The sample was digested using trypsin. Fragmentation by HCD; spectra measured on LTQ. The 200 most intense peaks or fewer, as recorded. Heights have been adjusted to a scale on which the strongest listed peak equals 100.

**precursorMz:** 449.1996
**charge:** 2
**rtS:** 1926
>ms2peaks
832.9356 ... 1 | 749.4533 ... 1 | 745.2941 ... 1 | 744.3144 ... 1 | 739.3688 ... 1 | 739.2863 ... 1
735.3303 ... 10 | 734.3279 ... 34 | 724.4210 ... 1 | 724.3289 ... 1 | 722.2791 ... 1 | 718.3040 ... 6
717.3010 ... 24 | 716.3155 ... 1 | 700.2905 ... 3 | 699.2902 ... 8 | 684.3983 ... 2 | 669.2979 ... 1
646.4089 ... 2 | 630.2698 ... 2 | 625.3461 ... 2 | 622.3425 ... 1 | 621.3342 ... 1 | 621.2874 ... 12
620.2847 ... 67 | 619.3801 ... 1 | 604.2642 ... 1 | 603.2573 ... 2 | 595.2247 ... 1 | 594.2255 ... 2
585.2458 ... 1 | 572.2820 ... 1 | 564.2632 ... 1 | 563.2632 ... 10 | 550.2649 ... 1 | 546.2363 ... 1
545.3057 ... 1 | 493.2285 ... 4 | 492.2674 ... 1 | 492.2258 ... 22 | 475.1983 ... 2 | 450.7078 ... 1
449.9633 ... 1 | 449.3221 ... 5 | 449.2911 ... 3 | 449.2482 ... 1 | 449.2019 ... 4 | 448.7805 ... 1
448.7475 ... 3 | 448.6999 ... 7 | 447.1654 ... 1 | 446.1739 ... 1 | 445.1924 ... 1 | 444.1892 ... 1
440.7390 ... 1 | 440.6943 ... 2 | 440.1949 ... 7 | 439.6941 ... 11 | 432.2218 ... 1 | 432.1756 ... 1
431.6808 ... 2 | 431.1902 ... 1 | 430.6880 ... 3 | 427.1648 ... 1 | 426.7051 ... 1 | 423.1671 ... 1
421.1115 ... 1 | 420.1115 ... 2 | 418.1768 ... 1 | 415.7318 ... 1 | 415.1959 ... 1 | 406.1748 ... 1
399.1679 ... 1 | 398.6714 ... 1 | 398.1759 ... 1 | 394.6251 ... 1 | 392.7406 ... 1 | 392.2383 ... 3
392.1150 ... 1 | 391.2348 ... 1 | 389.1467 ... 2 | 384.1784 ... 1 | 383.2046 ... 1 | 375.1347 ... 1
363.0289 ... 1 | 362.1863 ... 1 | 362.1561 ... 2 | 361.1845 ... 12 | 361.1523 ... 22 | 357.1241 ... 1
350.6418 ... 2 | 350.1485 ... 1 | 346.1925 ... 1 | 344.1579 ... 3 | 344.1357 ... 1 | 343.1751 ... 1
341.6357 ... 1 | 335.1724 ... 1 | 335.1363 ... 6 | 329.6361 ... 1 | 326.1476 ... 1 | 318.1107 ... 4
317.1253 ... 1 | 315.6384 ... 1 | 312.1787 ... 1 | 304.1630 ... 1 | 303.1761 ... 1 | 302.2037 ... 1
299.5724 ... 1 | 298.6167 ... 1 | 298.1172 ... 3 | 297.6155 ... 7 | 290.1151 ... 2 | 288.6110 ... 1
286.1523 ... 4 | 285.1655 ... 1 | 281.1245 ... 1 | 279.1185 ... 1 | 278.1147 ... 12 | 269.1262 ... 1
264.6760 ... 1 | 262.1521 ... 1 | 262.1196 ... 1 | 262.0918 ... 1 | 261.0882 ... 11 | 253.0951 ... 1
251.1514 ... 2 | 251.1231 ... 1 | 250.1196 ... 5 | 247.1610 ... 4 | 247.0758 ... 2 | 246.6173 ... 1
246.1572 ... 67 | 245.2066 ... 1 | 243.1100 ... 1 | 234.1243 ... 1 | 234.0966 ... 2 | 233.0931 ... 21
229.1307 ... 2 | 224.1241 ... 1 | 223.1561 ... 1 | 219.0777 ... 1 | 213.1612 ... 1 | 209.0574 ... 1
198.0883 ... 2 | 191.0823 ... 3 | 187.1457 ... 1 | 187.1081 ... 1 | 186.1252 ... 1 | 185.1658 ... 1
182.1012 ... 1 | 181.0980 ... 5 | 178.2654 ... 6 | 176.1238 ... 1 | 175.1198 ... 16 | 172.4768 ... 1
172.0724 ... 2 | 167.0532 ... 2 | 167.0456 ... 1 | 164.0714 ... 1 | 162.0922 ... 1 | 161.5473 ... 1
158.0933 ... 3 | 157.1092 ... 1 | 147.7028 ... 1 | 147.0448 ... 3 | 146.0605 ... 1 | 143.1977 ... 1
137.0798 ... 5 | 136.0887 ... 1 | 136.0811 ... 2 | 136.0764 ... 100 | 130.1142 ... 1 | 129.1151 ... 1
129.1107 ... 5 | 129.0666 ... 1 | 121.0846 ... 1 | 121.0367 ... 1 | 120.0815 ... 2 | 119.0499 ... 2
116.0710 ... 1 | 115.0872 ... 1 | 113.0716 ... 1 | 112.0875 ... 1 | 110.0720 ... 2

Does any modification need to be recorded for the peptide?
No.

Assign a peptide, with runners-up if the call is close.
- YNGAMDAR | firm

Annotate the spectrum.
112.0875,imm. R-NH3
129.0666,int. GA
129.1151,imm. R
136.0764,imm. Y
137.0798,imm. Y isotope
157.1092,y1-H2O
158.0933,y1-NH3
172.0724,int. NG
175.1198,y1
176.1238,y1 isotope
229.1307,y2-NH3
243.1100,int. NGA
246.1572,y2
246.6173,y4++
247.0758,int. MD
247.1610,y2 isotope
250.1196,a2
251.1231,a2 isotope
261.0882,b2-NH3
262.0918,b2-NH3 isotope
278.1147,b2
279.1185,b2 isotope
317.1253,b3-H2O
318.1107,b3-NH3
335.1363,b3
343.1751,y3-H2O
344.1579,y3-NH3
361.1845,y3
362.1863,y3 isotope
375.1347,int. GAMD
389.1467,b4-NH3
406.1748,b4
449.2019,p++
475.1983,y4-NH3
492.2258,y4
493.2285,y4 isotope
546.2363,y5-NH3
563.2632,y5
564.2632,y5 isotope
603.2573,y6-NH3
604.2642,y6-NH3 isotope
620.2847,y6
621.2874,y6 isotope
716.3155,y7-H2O
717.3010,y7-NH3
718.3040,y7-NH3 isotope
734.3279,y7
735.3303,y7 isotope